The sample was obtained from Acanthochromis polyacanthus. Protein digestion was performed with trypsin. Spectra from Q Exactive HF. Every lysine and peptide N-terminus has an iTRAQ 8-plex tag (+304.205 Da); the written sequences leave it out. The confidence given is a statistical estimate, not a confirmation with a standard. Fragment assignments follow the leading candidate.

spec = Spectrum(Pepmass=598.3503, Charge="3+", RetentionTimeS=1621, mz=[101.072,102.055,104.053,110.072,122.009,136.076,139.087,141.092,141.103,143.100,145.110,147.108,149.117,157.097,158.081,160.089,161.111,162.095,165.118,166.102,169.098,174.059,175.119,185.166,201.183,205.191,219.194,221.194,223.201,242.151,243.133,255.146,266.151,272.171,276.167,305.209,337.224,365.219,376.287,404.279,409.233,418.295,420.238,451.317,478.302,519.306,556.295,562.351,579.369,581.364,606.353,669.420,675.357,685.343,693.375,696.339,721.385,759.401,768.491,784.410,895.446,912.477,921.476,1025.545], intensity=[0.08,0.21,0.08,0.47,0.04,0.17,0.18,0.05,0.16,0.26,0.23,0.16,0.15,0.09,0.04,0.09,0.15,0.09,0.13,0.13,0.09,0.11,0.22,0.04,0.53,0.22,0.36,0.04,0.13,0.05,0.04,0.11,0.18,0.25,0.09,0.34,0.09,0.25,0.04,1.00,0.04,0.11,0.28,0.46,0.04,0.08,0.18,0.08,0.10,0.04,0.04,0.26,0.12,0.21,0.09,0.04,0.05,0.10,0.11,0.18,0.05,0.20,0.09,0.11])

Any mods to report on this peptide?
The answer is no.

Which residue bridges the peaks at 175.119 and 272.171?
With a residue mass of 97.053, proline (P) matches the gap of 97.052.

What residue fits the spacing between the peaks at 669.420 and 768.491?
The residue matching the gap of 99.071 is valine (V), residue mass 99.068.

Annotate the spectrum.
imm(Q) 101.072
imm(E) 102.055
imm(H) 110.072
y(1) 175.119
y(2)-NH3 255.146
internal PPA 266.151
y(2) 272.171
internal PPAV 365.219
a(1) 376.287
b(1) 404.279
y(3) 409.233
internal PPAVL 478.302
y(4) 556.295
b(4) 669.420
y(5) 685.343
b(5) 768.491
y(6) 784.410
y(7)-NH3 895.446
y(7) 912.477
y(8) 1025.545

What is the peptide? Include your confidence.
VPPAVLQVEFHPR
Reliability: secure

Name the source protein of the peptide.
Zgc:101765 (A0A3Q1EQI3), residues 169 to 181; the same sequence is also encoded elsewhere (other genes: 3).

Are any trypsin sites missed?
None present.

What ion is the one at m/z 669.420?
That's b(4) at m/z 669.420, in other words the first 4 residues (VPPA), charge 1+.

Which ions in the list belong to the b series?
b1, b4 and b5.